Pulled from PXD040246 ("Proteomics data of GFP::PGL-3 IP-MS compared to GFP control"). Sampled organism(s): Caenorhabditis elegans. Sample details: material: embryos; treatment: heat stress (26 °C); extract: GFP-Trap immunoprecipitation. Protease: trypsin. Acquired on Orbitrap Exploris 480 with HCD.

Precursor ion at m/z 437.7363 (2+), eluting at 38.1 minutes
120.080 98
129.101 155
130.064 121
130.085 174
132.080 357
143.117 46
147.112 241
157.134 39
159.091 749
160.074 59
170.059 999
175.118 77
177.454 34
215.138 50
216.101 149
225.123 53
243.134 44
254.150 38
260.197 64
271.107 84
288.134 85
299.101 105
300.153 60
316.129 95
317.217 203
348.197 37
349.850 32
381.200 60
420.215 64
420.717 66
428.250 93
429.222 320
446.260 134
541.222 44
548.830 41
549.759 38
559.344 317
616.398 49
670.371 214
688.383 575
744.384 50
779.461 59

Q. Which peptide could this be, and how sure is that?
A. WEIEGIK, 0.99

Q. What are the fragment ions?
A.
129.101 → y1-H2O
130.085 → y1-NH3
147.112 → y1
159.091 → Imm-W
215.138 → internal-EI-CO
225.123 → internal-EI-H2O
243.134 → internal-EI
260.197 → y2
288.134 → a2
300.153 → internal-IEG
316.129 → b2
317.217 → y3
428.250 → y4-H2O
429.222 → b3
446.260 → y4
559.344 → y5
670.371 → y6-H2O
688.383 → y6

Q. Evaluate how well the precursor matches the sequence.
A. The error is -1.8 ppm, given a calculated m/z of 437.7371.

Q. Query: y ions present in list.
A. y1, y2, y3, y4, y5 and y6.

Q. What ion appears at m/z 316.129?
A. The ion b2 accounts for m/z 316.129: the first 2 residues (WE), charge 1+.